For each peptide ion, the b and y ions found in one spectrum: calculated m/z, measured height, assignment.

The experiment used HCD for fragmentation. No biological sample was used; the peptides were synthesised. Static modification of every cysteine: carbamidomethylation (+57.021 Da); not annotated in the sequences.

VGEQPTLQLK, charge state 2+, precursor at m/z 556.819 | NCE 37
1013.56 16 [y9];
956.54 2 [y8];
827.50 3 [y7];
699.44 100 [y6];
602.39 15 [y5];
501.34 16 [y4];
414.20 5 [b4];
388.26 16 [y3];
350.22 10 [y6^2];
286.14 21 [b3];
260.20 17 [y2];
157.10 29 [b2];
147.11 16 [y1]

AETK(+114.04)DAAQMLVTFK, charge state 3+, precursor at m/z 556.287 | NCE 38
1123.58 17 [y10];
1008.55 9 [y9];
937.52 13 [y8];
929.43 8 [b8];
866.48 13 [y7];
801.37 12 [b7];
738.42 57 [y6];
730.34 16 [b6];
659.30 6 [b5];
607.38 55 [y5];
544.27 5 [b4];
494.30 66 [y4];
395.23 100 [y3];
302.13 5 [b3];
294.18 63 [y2];
201.09 59 [b2];
147.11 54 [y1]

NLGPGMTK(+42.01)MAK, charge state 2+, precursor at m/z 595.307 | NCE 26
972.46 2 [b9];
962.48 100 [y9];
905.46 60 [y8];
808.41 13 [y7];
751.38 5 [y6];
620.34 12 [y5];
538.29 8 [y10^2];
519.30 5 [y4];
486.74 6 [b9^2];
481.74 47 [y9^2];
453.23 46 [y8^2];
349.19 3 [y3];
285.16 13 [b3];
228.13 56 [b2];
218.15 4 [y2];
147.11 4 [y1]

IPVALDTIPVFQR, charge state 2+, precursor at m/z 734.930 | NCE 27
1355.77 5 [y12];
1258.72 22 [y11];
1159.65 50 [y10];
1088.61 43 [y9];
975.53 62 [y8];
860.50 32 [y7];
823.49 12 [b8];
759.45 20 [y6];
710.41 18 [b7];
678.39 88 [y12^2];
646.37 100 [y5];
609.36 18 [b6];
494.33 18 [b5];
450.25 8 [y3];
381.25 50 [b4];
310.21 20 [b3];
303.18 2 [y2];
211.14 32 [b2];
175.12 5 [y1]

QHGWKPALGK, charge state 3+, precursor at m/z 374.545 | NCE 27
613.40 7 [y6];
509.23 4 [b4];
497.29 9 [y9^2];
488.26 7 [b9^2];
485.31 87 [y5];
428.76 20 [y8^2];
400.24 2 [y7^2];
388.26 33 [y4];
323.15 8 [b3];
317.22 31 [y3];
307.21 5 [y6^2];
266.12 7 [b2];
243.16 100 [y5^2];
204.13 26 [y2];
147.11 10 [y1]

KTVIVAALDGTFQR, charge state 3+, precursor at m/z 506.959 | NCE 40
978.50 2 [y9];
907.46 5 [y8];
836.43 14 [y7];
796.53 1 [b8];
723.34 87 [y6];
683.45 40 [b7];
612.41 42 [b6];
608.32 100 [y5];
551.29 16 [y4];
541.37 35 [b5];
450.25 38 [y3];
442.30 20 [b4];
329.22 9 [b3];
306.71 4 [b6^2];
303.18 20 [y2];
230.15 4 [b2];
225.63 2 [y3^2];
175.12 57 [y1]

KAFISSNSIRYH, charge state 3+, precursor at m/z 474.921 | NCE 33
1076.55 10 [y9];
963.46 67 [y8];
876.43 23 [y7];
789.40 20 [y6];
748.40 1 [b7];
675.36 30 [y5];
647.83 7 [y11^2];
634.36 6 [b6];
612.31 10 [y10^2];
588.33 20 [y4];
552.81 9 [b10^2];
547.32 3 [b5];
538.78 16 [y9^2];
482.24 31 [y8^2];
475.24 34 [y3];
460.29 10 [b4];
438.72 11 [y7^2];
395.20 10 [y6^2];
347.21 9 [b3];
338.18 17 [y5^2];
319.14 13 [y2];
294.67 3 [y4^2];
200.14 13 [b2];
156.08 100 [y1]

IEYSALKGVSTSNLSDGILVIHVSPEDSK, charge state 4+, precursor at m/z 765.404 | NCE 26
1595.83 1 [y15];
1350.69 6 [b13];
1236.65 3 [b12];
1223.66 10 [y11];
1191.63 1 [y23^2];
1149.61 1 [b11];
1127.58 9 [y22^2];
1110.58 10 [y10];
1049.54 12 [y20^2];
1048.57 6 [b10];
1024.55 3 [b20^2];
1011.51 24 [y9];
1006.02 4 [y19^2];
982.51 15 [y28^3];
971.50 3 [b28^3];
961.54 13 [b9];
955.50 12 [y18^2];
942.49 4 [b27^3];
939.49 69 [y27^3];
911.98 18 [y17^2];
898.43 26 [y8];
885.14 18 [y26^3];
862.47 7 [b8];
856.13 4 [y25^3];
854.96 22 [y16^2];
832.45 7 [y24^3];
798.42 88 [y15^2];
794.76 6 [y23^3];
761.37 26 [y7];
754.90 28 [y14^2];
732.39 13 [b14^2];
697.39 26 [y13^2];
677.35 7 [b6];
675.85 4 [b13^2];
668.88 4 [y12^2];
662.30 22 [y6];
637.33 1 [y18^3];
612.34 12 [y11^2];
575.27 13 [y5];
570.31 1 [y16^3];
564.27 7 [b5];
555.79 4 [y10^2];
506.26 6 [y9^2];
493.23 3 [b4];
449.72 7 [y8^2];
406.20 7 [b3];
349.17 4 [y3];
243.13 100 [b2];
234.14 32 [y2];
147.11 6 [y1]

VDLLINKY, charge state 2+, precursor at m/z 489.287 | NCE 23
878.50 53 [y7];
796.49 10 [b7];
763.47 90 [y6];
668.40 5 [b6];
650.39 72 [y5];
554.35 13 [b5];
537.30 100 [y4];
441.27 33 [b4];
424.22 38 [y3];
398.75 5 [b7^2];
382.24 21 [y6^2];
328.19 67 [b3];
310.18 12 [y2];
215.10 62 [b2];
182.08 25 [y1]

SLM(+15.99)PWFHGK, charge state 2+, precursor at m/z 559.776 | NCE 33
918.43 9 [y7];
771.39 100 [y6];
674.34 16 [y5];
488.26 25 [y4];
459.72 9 [y7^2];
386.20 7 [y6^2];
348.16 9 [b3];
341.19 37 [y3];
204.13 12 [y2];
201.12 35 [b2];
147.11 39 [y1]

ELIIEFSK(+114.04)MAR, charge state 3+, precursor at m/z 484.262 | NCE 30
1095.56 9 [y8];
982.48 76 [y7];
853.43 100 [y6];
832.45 2 [b7];
706.37 72 [y5];
619.33 30 [y4];
604.83 8 [y9^2];
548.28 46 [y8^2];
491.74 24 [y7^2];
469.30 2 [b4];
427.22 56 [y6^2];
377.20 63 [y3];
356.22 17 [b3];
353.69 29 [y5^2];
310.17 11 [y4^2];
246.16 31 [y2];
243.13 79 [b2];
175.12 20 [y1]